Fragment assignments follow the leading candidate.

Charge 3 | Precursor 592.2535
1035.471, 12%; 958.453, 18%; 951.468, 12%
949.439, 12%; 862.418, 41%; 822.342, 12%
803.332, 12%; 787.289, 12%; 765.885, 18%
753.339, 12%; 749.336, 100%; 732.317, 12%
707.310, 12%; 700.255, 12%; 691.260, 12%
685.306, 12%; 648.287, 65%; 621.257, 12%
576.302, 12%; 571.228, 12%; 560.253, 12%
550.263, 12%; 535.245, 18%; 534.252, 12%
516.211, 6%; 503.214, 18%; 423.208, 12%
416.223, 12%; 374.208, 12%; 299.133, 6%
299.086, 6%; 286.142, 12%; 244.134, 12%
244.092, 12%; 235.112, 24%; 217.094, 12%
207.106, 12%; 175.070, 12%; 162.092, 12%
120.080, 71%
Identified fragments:
| m/z | ion |
|---|---|
| 374.21 | y_3 |
| 534.25 | y_4 |
| 648.29 | y_5 |
| 749.34 | y_6 |
| 862.42 | y_7 |
| 235.11 | b_2 |
| 732.32 | y_6-NH3 |
| 423.21 | y_7-NH3++ |
| 503.21 | y_8-NH3++ |
| 217.09 | b_2-H2O |
| 621.26 | b_6-H2O |
| 175.07 | internal SS |
| 120.08 | Imm-F |
Proposed sequence: FSSSETNC[Carbamidomethyl]LTNC[Carbamidomethyl]AQR
Confidence: 0.90
Modifications: carbamidomethylation on C8 and carbamidomethylation on C12
Monoisotopic mass: 1773.7410 Da
Precursor mass error: -1.3 ppm
Matched intensity: 56%
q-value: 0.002
Source protein: Mitochondrial import inner membrane translocase subunit (LOC101511244, A0A1S2YA13)
Position in protein: 48-62
Observed mass: 1773.739 Da
Stretches of unproven order: F1-S2, S3-C8, A13-R15

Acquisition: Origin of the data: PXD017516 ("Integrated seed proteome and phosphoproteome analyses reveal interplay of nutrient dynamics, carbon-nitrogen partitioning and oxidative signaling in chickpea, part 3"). The sample derives from Cicer arietinum. Proteolysis: trypsin. MS instrument: TripleTOF 6600.